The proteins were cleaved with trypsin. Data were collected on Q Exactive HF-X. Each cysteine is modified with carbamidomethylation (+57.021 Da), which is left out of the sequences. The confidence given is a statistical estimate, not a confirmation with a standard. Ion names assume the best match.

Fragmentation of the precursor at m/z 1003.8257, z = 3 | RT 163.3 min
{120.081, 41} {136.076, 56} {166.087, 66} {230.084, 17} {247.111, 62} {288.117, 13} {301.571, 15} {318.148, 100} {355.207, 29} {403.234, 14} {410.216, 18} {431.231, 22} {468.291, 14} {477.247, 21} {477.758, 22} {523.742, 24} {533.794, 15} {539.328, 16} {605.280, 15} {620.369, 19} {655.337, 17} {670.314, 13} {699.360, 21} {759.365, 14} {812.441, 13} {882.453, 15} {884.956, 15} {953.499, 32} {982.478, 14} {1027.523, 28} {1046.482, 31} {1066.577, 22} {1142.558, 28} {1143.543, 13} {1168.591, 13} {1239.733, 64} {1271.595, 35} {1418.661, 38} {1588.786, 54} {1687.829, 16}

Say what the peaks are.
y(3) +HAK 355.207, y(4) +I 468.291, y(5) +A 539.328, y(6) +C 699.360, y(7) +L 812.441, y(9) +TN 1027.523, y(10) +D 1142.558, y(11) +E 1271.595, y(12) +F 1418.661, y(14) +GL 1588.786, y(15) +V 1687.829, b(2) +VM(ox) 247.111, b(3) +A 318.148, b(4) +L 431.231, b(7) +QEA 759.365, b(10) +SEA 1046.482, b(6)-H2O 670.314, b(10)-CH4SO 982.478, a(4) 403.234, internal EAS 288.117, Imm-F 120.081, Imm-Y 136.076

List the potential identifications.
VM(ox)ALQEASEAYLVGLFEDTNLCAIHAK (prob. 0.99)